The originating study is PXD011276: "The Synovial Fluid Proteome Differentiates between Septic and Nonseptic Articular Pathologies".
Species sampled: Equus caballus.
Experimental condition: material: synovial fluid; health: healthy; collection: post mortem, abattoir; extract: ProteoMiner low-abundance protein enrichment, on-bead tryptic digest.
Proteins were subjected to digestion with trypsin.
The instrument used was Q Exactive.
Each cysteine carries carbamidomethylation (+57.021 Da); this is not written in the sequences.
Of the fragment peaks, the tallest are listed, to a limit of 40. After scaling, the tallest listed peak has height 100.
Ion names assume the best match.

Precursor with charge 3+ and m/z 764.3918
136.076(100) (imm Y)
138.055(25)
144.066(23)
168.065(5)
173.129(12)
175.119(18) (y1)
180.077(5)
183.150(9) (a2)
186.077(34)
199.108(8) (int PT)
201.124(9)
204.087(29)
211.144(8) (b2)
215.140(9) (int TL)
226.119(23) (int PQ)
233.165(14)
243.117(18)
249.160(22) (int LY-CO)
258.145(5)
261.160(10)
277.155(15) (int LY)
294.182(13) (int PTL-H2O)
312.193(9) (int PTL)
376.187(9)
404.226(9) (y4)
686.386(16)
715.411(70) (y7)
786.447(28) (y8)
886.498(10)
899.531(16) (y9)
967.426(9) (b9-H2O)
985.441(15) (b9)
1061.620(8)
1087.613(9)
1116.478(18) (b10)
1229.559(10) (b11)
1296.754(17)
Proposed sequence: LPQGCAEQTMLYLAPTLAASR (probable, 90%)
Modified residues: only the fixed ones
Elemental formula: C99H163N27O31S2
Monoisotopic mass: 2290.1450 Da
Precursor error: +3.7 ppm
Source protein: C4a anaphylatoxin (LOC100059239, A0A9L0R7H5)
Position in protein: 1006-1026
Taxon: Equus caballus
Precursor neutral mass: 2290.154 Da
Order taken from the database: L1-P2, Q3-T9, P15-L17, A18-S20